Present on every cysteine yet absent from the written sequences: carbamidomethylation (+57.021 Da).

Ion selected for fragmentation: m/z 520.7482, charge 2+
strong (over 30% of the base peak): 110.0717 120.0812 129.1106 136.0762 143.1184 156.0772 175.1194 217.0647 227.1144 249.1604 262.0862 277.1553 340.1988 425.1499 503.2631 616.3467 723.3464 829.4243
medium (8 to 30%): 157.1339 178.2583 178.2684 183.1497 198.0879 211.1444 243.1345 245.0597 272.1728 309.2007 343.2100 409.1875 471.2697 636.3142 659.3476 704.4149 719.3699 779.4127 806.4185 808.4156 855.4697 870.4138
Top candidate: M[Oxidation]NYLYLAH
Conf.: firm
Modified residues: oxidation on M1
Formula: C48H69N11O13S
Monoisotopic mass: 1039.4797 Da
Backbone bonds with an ion: 6 of 7
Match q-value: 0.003
Source protein: GguC protein (gguC, Q2K5F8)
Position in protein: 228-235
Neutral mass: 1039.482 Da
Stretches of unproven order: M1-N2
Annotation: H immonium (110.0717), Y immonium (136.0762), y1 (156.0772), b2-64 (198.0879), y2 (227.1144), b2-17 (245.0597), b2 (262.0862), y3 (340.1988), b3 (425.1499), y4 (503.2631), y5 (616.3467), y6 (779.4127)

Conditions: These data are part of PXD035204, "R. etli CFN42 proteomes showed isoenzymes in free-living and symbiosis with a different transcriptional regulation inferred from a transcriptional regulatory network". The sample under study is from Rhizobium etli CFN 42. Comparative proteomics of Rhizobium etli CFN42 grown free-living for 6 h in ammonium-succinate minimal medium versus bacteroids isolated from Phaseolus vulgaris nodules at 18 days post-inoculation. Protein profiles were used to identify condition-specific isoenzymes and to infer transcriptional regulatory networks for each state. Recorded for this sample: strain: CFN42; material: free-living cells; setting: free-living culture; time: 6 h growth; medium: minimal medium with ammonium chloride and succinate. The proteins had been digested by trypsin. Tandem mass spectra were obtained on LTQ by means of HCD fragmentation.